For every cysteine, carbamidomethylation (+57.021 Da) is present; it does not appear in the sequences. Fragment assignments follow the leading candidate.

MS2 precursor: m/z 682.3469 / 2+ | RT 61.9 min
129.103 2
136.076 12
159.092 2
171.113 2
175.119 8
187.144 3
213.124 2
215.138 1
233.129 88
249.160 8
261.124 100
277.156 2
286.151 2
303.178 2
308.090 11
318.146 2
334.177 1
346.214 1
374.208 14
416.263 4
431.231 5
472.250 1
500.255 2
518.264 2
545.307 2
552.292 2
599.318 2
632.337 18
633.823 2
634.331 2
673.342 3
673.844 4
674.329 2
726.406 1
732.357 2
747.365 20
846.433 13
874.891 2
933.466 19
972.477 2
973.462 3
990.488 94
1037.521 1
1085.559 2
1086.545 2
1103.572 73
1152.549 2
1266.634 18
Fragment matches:
| m/z | ion |
|---|---|
| 175.119 | y1+ |
| 303.178 | y2+ |
| 416.263 | y3+ |
| 545.307 | y4+ |
| 632.337 | y5+ |
| 747.365 | y6+ |
| 846.433 | y7+ |
| 933.466 | y8+ |
| 990.488 | y9+ |
| 1103.572 | y10+ |
| 552.292 | y10++ |
| 1266.634 | y11+ |
| 633.823 | y11++ |
| 261.124 | b2+ |
| 374.208 | b3+ |
| 431.231 | b4+ |
| 518.264 | b5+ |
| 732.357 | b7+ |
| 286.151 | y2-NH3+ |
| 972.477 | y9-H2O+ |
| 973.462 | y9-NH3+ |
| 1085.559 | y10-H2O+ |
| 1086.545 | y10-NH3+ |
| 500.255 | b5-H2O+ |
| 599.318 | b6-H2O+ |
| 233.129 | a2+ |
| 346.214 | a3+ |
| 673.342 | prec-H2O++ |
| 171.113 | internal IG |
| 249.160 | internal YI-CO |
| 277.156 | internal YI |
| 334.177 | internal YIG |
| 136.076 | imm. Y |
| 673.844 | prec-H2O++ isotope |
Shortlist:
1. PYIGSVDSEIQR (0.99)
Chemical formula: C59H94N16O21 | Error: +1.0 ppm | Explained intensity: 94% | Bond coverage: 11 of 11 | Order not shown by the fragments: none

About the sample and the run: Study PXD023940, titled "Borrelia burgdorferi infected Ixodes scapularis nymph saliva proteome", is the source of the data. Sample details: organism: Ixodes scapularis; material: saliva. Digestion enzyme: trypsin. The experiment used Q Exactive as its mass spectrometer.